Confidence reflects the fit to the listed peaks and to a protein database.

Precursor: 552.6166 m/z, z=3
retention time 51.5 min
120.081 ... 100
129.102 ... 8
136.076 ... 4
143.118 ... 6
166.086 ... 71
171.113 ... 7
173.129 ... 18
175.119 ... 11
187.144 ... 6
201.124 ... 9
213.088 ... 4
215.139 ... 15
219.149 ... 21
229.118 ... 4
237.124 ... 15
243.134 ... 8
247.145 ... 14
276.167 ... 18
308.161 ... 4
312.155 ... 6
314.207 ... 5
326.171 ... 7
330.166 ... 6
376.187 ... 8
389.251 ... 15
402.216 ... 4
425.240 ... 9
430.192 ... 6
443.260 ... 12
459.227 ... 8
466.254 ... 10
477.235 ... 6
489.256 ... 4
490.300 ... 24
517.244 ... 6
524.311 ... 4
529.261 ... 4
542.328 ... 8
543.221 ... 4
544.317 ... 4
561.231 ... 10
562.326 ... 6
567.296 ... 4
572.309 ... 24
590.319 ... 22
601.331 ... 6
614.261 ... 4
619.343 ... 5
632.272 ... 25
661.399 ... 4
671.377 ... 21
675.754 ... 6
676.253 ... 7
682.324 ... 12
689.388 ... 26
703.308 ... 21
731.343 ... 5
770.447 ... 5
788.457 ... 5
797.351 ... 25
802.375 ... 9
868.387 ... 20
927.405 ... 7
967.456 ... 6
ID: FVETLVVADDKMAAF
Match confidence: confident
PTMs: none; Matched intensity: 63%; Backbone bonds with an ion: 12 of 14; Protein: A disintegrin and metalloproteinase with thrombospondin motifs 4 (ADAMTS4, O75173); Residues: 219-233; Precursor neutral mass: 1654.828 Da; Residues whose order the peaks leave open: F1-V2, K11-M12
Annotated peaks:
120.081 → Imm-F
166.086 → y1
689.388 → b6
797.351 → y7
572.309 → b5-H2O
590.319 → b5
671.377 → b6-H2O
219.149 → a2
868.387 → y8
215.139 → int(TL)
237.124 → y2
247.145 → b2
682.324 → y6
201.124 → int(VE-CO)
459.227 → b4-H2O
376.187 → b3
171.113 → int(VA)
187.144 → int(TL-CO)
430.192 → int(ADDK)
477.235 → b4
143.118 → int(VA-CO)
967.456 → y9
562.326 → a5
330.166 → int(VET)
312.155 → int(VET-H2O)
788.457 → b7
770.447 → b7-H2O
314.207 → int(TLV)
402.216 → int(KMAA)
567.296 → y5
308.161 → y3
229.118 → int(VE)

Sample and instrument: Material from Homo sapiens was analysed. Fragmentation technique: HCD.